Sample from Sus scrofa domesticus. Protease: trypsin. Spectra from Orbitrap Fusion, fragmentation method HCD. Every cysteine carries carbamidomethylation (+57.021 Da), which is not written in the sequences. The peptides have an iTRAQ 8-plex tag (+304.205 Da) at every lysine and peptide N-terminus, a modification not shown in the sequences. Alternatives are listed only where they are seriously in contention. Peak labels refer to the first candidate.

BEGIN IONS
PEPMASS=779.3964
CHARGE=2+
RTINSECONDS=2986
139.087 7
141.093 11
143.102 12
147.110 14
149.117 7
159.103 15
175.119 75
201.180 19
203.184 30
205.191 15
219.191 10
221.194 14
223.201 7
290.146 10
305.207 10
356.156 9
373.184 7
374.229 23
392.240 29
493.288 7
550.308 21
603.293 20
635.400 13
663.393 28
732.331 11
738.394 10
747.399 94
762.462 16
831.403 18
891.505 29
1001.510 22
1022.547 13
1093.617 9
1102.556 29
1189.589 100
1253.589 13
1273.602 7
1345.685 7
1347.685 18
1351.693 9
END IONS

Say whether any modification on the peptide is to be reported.
Yes. Modification list: oxidation on M9.

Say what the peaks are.
175.119 y1
290.146 y2
373.184 y3-CH4SO
392.240 b1
493.288 b2
550.308 b3
603.293 y5-CH4SO
635.400 a4
663.393 b4
732.331 y6-CH4SO
747.399 precursor-CH4SO²⁺
762.462 b5
831.403 y7-CH4SO
891.505 b6
1001.510 y9-CH4SO
1022.547 b7
1102.556 y10-CH4SO

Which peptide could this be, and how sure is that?
STGIVEMVM[Oxidation]DR
Estimated probability: 90%
Not ruled out: STGIVEM[Oxidation]VMDR - 5%

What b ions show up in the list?
b1, b2, b3, b4, b5, b6 and b7.

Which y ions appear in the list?
y1 and y2.